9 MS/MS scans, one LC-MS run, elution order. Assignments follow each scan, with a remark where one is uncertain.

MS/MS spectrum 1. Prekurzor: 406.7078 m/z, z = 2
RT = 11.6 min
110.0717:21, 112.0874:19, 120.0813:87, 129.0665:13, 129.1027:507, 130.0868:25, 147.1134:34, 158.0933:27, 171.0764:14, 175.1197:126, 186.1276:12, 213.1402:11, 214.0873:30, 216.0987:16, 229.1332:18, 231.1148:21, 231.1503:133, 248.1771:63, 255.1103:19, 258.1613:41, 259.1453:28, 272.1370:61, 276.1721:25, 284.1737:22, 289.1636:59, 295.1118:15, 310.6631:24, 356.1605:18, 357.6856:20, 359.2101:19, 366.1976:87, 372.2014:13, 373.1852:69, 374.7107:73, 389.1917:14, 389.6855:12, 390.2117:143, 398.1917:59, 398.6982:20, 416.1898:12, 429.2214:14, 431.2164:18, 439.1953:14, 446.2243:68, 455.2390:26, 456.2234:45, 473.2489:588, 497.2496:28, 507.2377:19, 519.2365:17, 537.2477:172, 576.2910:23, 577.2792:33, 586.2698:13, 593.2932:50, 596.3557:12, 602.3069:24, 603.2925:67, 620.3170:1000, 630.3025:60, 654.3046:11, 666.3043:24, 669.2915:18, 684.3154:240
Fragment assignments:
y6: 684.3154
y4: 390.2117
y1: 175.1197
y4-NH3: 373.1852
p-NH3^2: 398.1917
y1-NH3: 158.0933
y6-H2O: 666.3043
immonium R-NH3: 112.0874
y2-NH3: 229.1332
y4-H2O: 372.2014
Best hit: KYMSGAR (confidence 0.35)

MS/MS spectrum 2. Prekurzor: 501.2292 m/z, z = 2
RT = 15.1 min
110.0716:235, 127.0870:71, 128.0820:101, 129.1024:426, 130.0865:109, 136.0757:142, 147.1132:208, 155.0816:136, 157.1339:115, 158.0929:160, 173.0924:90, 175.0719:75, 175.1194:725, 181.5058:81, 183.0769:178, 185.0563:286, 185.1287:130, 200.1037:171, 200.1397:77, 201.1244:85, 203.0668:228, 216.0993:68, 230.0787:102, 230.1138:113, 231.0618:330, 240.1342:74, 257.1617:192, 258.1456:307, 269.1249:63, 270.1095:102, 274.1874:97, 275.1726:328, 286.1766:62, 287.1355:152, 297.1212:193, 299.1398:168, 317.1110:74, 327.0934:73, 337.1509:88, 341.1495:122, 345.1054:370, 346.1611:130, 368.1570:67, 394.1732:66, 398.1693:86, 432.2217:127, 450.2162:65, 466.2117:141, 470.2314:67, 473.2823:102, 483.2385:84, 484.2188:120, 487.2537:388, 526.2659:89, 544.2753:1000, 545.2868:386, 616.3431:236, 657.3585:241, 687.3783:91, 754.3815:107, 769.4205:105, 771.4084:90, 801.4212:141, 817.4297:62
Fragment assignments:
y5: 544.2753
y1-H2O: 129.1024
y4: 487.2537
b3: 345.1054
b2: 231.0618
y2: 275.1726
y2-NH3: 258.1456
y6: 657.3585
a2: 203.0668
y1: 147.1132
y2-H2O: 257.1617
internal PDQ: 341.1495
y1-NH3: 130.0865
y7-NH3: 754.3815
internal GPD: 270.1095
y7: 771.4084
y5-H2O: 526.2659
internal GPDQ: 398.1693
a3: 317.1110
b3-H2O: 327.0934
y4-NH3: 470.2314
Best hit: DDNLGPDQK (confidence 0.95)
Elemental formula: C40H64N12O18 | Explained intensity: 45%

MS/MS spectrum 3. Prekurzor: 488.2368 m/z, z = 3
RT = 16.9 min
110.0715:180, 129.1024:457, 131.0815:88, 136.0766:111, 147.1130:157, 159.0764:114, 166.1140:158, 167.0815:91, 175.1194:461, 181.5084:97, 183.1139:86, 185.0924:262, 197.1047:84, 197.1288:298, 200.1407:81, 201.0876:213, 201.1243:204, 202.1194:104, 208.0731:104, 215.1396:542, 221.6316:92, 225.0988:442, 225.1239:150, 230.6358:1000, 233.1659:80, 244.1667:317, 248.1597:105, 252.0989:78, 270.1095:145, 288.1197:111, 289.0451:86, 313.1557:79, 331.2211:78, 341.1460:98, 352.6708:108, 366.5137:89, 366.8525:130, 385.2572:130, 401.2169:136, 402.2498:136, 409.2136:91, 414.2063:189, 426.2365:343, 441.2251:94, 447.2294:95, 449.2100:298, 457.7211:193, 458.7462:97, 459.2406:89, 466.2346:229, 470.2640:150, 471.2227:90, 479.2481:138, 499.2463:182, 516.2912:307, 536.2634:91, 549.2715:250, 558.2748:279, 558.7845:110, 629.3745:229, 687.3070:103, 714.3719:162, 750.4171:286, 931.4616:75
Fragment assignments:
y1: 175.1194
y4: 516.2912
y5: 629.3745
y3: 402.2498
b6: 687.3070
b2-NH3: 183.1139
b2: 200.1407
Best hit: AKDENEM(+15.99)LNQVR (confidence 0.85)
Elemental formula: C58H99N19O23S | Explained intensity: 12%

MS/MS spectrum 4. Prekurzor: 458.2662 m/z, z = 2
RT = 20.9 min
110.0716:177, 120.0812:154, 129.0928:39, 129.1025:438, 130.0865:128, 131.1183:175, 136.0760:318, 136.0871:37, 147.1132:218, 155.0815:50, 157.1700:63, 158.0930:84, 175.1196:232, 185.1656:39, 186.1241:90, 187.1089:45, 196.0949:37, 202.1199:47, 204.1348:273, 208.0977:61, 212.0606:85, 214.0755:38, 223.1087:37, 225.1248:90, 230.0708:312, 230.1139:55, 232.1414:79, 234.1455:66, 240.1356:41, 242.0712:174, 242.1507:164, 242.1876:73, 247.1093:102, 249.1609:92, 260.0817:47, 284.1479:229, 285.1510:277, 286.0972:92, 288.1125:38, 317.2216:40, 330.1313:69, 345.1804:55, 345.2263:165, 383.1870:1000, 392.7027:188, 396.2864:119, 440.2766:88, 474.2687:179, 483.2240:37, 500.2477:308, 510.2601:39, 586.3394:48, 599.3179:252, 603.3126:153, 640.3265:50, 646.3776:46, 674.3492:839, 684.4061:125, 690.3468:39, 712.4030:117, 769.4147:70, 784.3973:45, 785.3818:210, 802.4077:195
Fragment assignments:
y1-H2O: 129.1025
b4: 500.2477
y2: 204.1348
b5: 599.3179
y1: 147.1132
y1-NH3: 130.0865
a6: 684.4061
b6: 712.4030
y2-H2O: 186.1241
b7: 769.4147
y2-NH3: 187.1089
y3: 317.2216
b4-NH3: 483.2240
Best hit: RVEDVLGK (confidence 0.65)

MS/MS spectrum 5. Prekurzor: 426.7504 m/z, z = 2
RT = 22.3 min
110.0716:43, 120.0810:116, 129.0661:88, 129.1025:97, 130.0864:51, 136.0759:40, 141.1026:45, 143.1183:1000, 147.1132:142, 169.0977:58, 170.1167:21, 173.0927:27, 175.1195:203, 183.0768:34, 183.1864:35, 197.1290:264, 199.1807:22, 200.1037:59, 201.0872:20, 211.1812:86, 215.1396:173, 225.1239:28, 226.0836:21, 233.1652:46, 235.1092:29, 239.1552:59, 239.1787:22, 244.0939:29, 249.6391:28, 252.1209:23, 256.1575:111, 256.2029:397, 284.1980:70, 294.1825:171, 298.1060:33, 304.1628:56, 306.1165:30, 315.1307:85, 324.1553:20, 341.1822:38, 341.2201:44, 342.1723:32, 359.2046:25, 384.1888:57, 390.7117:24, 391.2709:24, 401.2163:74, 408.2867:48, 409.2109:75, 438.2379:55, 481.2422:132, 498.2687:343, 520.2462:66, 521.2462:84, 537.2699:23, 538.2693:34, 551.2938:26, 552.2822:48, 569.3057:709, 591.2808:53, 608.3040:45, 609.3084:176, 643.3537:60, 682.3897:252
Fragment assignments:
a2: 143.1183
y5: 569.3057
a3: 256.2029
y6: 682.3897
y2: 294.1825
y1: 147.1132
immonium F: 120.0810
y1-H2O: 129.1025
internal GA: 129.0661
b3: 284.1980
y1-NH3: 130.0864
y5-NH3: 552.2822
b4: 341.2201
Best hit: AVLGAFFK (confidence 0.45)

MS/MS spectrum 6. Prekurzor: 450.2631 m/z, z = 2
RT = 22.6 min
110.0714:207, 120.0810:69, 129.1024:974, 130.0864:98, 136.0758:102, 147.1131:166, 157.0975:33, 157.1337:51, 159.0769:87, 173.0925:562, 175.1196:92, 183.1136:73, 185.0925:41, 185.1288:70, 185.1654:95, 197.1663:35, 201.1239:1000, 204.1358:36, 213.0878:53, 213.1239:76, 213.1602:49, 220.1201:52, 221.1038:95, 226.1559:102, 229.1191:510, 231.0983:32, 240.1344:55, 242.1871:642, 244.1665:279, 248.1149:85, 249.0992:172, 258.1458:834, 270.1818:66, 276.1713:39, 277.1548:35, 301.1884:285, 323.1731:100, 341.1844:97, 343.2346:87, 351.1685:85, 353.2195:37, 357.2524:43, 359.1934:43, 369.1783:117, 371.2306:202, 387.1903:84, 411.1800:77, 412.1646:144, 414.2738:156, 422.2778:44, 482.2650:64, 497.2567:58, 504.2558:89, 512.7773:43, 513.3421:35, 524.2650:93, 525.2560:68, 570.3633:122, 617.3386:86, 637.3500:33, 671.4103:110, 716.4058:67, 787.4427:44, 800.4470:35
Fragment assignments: none made
Best hit: not identified

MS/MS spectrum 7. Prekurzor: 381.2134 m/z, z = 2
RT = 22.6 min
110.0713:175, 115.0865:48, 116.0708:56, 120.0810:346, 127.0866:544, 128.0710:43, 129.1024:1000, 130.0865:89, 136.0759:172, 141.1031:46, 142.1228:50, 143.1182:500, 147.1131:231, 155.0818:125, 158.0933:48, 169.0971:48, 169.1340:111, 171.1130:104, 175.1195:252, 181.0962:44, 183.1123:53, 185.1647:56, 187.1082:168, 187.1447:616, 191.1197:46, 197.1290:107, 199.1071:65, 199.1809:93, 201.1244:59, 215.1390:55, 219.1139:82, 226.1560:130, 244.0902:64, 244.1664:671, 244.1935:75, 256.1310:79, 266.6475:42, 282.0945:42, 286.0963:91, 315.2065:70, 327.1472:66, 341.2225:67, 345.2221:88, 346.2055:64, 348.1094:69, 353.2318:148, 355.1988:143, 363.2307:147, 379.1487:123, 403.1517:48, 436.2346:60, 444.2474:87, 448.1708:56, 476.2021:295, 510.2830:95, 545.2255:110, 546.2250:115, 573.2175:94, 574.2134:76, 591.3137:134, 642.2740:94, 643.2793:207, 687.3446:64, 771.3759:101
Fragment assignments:
y1-H2O: 129.1024
y2: 244.1664
a2: 143.1182
immonium F: 120.0810
y1: 147.1131
y3-H2O: 355.1988
y5: 591.3137
y2-H2O: 226.1560
b2: 171.1130
y1-NH3: 130.0865
y4: 444.2474
Best hit: AVFAEPK (confidence 0.55)

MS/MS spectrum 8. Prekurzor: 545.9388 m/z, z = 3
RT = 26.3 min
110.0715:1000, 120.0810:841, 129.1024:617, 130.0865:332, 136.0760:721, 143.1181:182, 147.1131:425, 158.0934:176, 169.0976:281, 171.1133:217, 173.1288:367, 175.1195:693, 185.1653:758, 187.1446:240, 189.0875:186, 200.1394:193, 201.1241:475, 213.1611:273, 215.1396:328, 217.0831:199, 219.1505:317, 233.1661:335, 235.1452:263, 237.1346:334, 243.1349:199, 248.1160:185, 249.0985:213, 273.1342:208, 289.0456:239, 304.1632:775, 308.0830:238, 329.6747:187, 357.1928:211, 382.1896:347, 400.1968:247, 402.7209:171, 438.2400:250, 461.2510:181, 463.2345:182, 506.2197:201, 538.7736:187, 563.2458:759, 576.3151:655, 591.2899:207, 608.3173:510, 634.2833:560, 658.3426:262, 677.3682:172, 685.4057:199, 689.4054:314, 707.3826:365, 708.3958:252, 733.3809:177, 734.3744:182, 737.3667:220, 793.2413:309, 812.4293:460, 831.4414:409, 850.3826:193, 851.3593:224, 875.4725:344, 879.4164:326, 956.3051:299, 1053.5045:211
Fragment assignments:
immonium H: 110.0715
y2: 304.1632
y5: 563.2458
y1: 175.1195
b5: 576.3151
y6: 634.2833
b6: 689.4054
y4: 506.2197
internal PIHD: 463.2345
y1-NH3: 158.0934
Best hit: IPIHDLPSEAGSDER (confidence 0.90)
Elemental formula: C69H110N20O26 | Explained intensity: 25%

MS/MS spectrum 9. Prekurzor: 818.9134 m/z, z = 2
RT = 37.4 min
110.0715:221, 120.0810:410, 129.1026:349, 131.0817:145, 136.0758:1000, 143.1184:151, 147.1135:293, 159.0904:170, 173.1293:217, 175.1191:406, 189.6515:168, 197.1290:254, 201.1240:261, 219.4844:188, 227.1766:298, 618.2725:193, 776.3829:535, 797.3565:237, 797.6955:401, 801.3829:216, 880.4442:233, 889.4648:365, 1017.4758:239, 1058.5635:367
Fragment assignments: none made
Best hit: no reliable match

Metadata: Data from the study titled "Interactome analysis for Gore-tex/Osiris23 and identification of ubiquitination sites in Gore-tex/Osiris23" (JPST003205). Species sampled: Drosophila melanogaster. The study asks how the ER protein Gore-tex/Osiris23 (Gox) drives nanopore formation in Drosophila olfactory hair cuticle through ER-phagy and endocytosis. Affinity purification mass spectrometry of tagged Gox expressed in S2 cells was used to find interacting proteins, and a PTM analysis mapped Gox ubiquitination sites. Protease: trypsin.